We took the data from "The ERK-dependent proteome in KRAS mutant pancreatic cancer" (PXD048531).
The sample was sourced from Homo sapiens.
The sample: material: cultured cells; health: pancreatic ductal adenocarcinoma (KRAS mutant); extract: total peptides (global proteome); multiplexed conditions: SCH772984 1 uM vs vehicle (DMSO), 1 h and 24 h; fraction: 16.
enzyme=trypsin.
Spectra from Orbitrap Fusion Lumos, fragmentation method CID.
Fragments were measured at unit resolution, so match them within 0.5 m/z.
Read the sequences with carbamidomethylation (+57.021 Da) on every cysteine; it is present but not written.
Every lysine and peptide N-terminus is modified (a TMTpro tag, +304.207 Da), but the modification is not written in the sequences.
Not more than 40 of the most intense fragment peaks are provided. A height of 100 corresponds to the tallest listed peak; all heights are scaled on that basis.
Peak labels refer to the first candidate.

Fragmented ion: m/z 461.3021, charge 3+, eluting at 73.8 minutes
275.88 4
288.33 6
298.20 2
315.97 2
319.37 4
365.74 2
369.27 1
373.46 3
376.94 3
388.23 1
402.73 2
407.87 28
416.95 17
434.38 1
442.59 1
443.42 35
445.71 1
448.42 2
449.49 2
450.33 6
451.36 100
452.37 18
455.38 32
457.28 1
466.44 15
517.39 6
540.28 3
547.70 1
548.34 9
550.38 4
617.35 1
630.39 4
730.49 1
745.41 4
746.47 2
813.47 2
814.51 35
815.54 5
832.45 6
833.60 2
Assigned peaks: 451.36: y1 +K; 550.38: y2 +V; 275.88: y2²⁺; 319.37: y3²⁺ +S; 376.94: y4²⁺ +D; 517.39: b2 +LV; 630.39: b3 +L; 745.41: b4 +D; 373.46: b4²⁺; 832.45: b5 +S; 416.95: b5²⁺; 466.44: b6²⁺ +V; 814.51: b5-H2O; 407.87: b5-H2O²⁺; 455.38: precursor-H2O³⁺; 452.37: y1 iso1; 746.47: b4 iso1; 815.54: b5-H2O iso1; 833.60: b5 iso1
Sequence: LVLDSVK
Estimated probability: 90%
Next best: LIVDSVK (prob. 5%)
More than one sequence is compatible with the scan.
Theoretical neutral mass: 1380.8837 Da | Precursor mass error: +0.5 ppm | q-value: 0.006 | Protein match: Tubulin-specific chaperone A (TBCA, O75347) | Residues: 99-105 | Protein's organism: Homo sapiens